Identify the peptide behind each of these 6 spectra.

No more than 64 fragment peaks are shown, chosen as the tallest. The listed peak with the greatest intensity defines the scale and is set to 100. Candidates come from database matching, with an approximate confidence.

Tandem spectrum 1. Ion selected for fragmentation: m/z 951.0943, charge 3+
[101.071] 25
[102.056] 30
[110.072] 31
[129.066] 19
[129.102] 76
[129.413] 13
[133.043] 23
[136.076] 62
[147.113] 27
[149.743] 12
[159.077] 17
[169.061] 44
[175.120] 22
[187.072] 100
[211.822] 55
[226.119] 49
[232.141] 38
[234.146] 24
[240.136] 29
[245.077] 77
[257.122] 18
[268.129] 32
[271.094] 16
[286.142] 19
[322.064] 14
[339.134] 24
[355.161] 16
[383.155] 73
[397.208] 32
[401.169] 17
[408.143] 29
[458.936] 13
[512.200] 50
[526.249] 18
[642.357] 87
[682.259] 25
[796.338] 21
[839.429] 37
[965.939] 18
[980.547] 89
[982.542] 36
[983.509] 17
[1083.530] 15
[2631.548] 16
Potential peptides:
1. EGVDEYIDGWGDRIEYDGKQEYSK	probable
Identified fragments:
  101.071 immonium Q
  102.056 a1+
  129.102 y1-H2O+
  136.076 immonium Y
  147.113 y1+
  159.077 a2+
  169.061 b2-H2O+
  187.072 b2+
  234.146 y2+
  268.129 b3-H2O+
  286.142 b3+
  383.155 b4-H2O+
  397.208 y3+
  401.169 b4+
  408.143 int DEY
  512.200 b5-H2O+
  526.249 y4+
  839.429 y7+
  965.939 y16++

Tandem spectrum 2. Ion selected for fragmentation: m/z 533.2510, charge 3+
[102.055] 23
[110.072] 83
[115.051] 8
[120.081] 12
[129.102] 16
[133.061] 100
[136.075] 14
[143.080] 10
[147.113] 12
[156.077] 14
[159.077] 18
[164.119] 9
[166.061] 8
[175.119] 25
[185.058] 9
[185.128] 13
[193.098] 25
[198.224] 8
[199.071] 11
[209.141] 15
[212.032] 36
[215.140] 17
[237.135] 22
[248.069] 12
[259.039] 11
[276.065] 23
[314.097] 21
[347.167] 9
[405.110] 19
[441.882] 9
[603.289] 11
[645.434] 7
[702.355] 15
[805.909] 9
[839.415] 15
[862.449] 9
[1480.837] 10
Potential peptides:
1. DC[+57.0215]EIAAVHVQQGDR	secure
Identified fragments:
  102.055 immonium E
  110.072 immonium H
  175.119 y1+
  248.069 a2+
  276.065 b2+
  347.167 y3+
  405.110 b3+
  603.289 y5+
  702.355 y6+
  839.415 y7+

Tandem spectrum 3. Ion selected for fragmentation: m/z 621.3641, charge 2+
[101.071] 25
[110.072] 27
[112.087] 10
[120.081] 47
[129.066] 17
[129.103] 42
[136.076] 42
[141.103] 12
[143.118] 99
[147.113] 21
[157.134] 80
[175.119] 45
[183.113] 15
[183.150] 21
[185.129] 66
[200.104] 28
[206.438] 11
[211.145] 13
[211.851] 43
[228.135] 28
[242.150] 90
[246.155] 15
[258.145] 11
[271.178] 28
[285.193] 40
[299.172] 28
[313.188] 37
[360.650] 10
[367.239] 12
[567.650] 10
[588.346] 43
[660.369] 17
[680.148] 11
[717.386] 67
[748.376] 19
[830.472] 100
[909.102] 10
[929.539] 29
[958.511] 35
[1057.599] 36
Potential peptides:
1. LAGAVLETGAIAR	secure
Identified fragments:
  101.071 int AG-CO
  112.087 immonium R-NH3
  129.066 int AG
  157.134 a2+
  175.119 y1+
  185.129 b2+
  200.104 int AGA
  228.135 int GAV
  242.150 b3+
  246.155 y2+
  285.193 a4+
  299.172 int AGAV
  313.188 b4+
  588.346 y6+
  717.386 y7+
  830.472 y8+
  929.539 y9+
  1057.599 y11+

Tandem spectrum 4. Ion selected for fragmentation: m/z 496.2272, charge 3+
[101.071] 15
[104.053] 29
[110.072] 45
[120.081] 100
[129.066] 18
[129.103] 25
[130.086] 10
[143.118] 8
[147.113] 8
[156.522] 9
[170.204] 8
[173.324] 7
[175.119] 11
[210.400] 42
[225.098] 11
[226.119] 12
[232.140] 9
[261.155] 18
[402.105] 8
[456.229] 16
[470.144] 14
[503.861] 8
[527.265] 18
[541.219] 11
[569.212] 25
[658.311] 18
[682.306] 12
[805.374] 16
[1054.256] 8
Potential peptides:
1. HGC[+57.0215]DVIFMASHGR	secure
Identified fragments:
  104.053 immonium M
  110.072 immonium H
  120.081 immonium F
  175.119 y1+
  225.098 int SH
  232.140 y2+
  456.229 y4+
  470.144 b4+
  527.265 y5+
  541.219 a5+
  569.212 b5+
  658.311 y6+
  805.374 y7+

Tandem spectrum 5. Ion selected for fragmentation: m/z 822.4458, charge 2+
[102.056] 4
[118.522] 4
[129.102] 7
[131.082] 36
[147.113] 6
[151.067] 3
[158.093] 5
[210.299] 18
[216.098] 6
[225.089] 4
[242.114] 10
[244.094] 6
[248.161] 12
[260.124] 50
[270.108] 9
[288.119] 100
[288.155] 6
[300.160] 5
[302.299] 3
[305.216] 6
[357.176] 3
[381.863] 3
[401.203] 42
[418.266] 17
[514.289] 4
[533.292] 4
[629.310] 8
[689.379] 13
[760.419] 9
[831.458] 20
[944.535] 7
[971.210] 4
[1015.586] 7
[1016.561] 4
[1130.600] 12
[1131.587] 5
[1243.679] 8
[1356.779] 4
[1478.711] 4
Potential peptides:
1. SIAEVALEAVQSGEIK	probable
Identified fragments:
  102.056 immonium E
  129.102 y1-H2O+
  147.113 y1+
  401.203 b4+
  533.292 y5+
  760.419 y7+
  831.458 y8+
  1243.679 y12+

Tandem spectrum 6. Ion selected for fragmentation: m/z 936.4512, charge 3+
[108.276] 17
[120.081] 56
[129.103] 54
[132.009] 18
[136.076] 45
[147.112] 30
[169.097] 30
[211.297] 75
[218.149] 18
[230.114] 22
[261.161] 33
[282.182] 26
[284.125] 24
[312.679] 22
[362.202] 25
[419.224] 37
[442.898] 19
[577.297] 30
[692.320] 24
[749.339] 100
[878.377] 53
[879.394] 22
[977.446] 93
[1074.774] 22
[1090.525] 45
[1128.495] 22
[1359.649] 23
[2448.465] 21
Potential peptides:
1. LADC[+57.0215]QEKDPALSELFLVEGDSAGGSAK	probable
Identified fragments:
  120.081 immonium F
  129.103 y1-H2O+
  147.112 y1+
  169.097 int PA
  218.149 y2+
  261.161 int LF
  282.182 int PAL
  284.125 int DPA
  362.202 y4+
  419.224 y5+
  577.297 y7+
  692.320 y8+
  749.339 y9+
  878.377 y10+
  977.446 y11+
  1090.525 y12+
  1128.495 b10+

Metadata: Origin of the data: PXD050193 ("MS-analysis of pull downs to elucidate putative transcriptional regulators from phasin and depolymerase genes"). The sample was sourced from Cupriavidus necator H16. Proteins were cut into peptides with trypsin. Acquisition was done on Q Exactive HF. These are deconvoluted peaks, so an ion of higher charge, the precursor included, can appear at its 1+ m/z.